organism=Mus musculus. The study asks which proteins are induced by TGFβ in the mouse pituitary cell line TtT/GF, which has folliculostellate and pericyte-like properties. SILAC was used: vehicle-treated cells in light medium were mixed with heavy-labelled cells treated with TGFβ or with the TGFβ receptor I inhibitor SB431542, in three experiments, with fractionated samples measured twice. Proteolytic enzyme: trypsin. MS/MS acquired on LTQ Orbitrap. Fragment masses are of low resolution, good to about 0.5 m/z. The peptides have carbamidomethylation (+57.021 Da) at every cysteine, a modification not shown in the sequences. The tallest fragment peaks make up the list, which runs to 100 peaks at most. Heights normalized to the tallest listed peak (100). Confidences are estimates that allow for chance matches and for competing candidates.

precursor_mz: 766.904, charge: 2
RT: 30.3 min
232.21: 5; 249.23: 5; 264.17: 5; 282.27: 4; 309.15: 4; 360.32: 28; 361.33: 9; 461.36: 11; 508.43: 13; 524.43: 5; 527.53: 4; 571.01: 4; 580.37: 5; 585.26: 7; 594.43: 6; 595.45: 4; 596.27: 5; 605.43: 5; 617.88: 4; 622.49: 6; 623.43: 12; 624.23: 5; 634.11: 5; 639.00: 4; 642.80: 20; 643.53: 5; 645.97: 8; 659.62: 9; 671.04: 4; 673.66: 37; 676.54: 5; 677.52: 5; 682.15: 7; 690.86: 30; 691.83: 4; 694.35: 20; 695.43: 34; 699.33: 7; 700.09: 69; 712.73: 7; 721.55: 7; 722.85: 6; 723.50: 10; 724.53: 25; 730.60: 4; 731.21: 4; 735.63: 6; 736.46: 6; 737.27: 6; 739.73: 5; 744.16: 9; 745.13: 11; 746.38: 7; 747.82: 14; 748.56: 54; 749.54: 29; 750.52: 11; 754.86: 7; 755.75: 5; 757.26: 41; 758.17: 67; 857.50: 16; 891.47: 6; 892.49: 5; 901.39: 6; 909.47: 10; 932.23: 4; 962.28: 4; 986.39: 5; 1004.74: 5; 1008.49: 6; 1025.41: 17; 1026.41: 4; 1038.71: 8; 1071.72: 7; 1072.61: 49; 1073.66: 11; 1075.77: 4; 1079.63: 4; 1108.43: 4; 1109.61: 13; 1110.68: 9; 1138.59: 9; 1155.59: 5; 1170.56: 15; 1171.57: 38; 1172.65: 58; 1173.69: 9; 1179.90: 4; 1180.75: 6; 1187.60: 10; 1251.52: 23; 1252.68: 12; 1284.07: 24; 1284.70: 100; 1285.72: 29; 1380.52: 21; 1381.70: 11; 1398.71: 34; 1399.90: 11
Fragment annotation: 282.27 [y2], 508.43 [y4], 694.35 [y6], 857.50 [y7], 1072.61 [y9], 1187.60 [y10], 594.43 [y10 2+], 1284.70 [y11], 642.80 [y11 2+], 1398.71 [y12], 700.09 [y12 2+], 249.23 [b2], 461.36 [b4], 1025.41 [b9], 1138.59 [b10], 1251.52 [b11], 264.17 [y2-H2O], 1170.56 [y10-NH3], 232.21 [b2-NH3], 1008.49 [b9-NH3], 690.86 [b12 2+ or y12-H2O 2+], 758.17 [p-H2O 2+], 1026.41 [b9 13C], 1073.66 [y9 13C], 1252.68 [b11 13C], 1285.72 [y11 13C], 1399.90 [y12 13C]
Putative peptide: K[Label:13C(6)]NPDSQYGELIEK[Label:13C(6)]
Estimated probability: 0.99
Modified residues: a heavy SILAC label on K1 and a heavy SILAC label on K13; Bond coverage: 9 of 12; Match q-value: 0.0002; From protein: UMP-CMP kinase (Cmpk1, Q9DBP5); Measured neutral mass: 1531.793 Da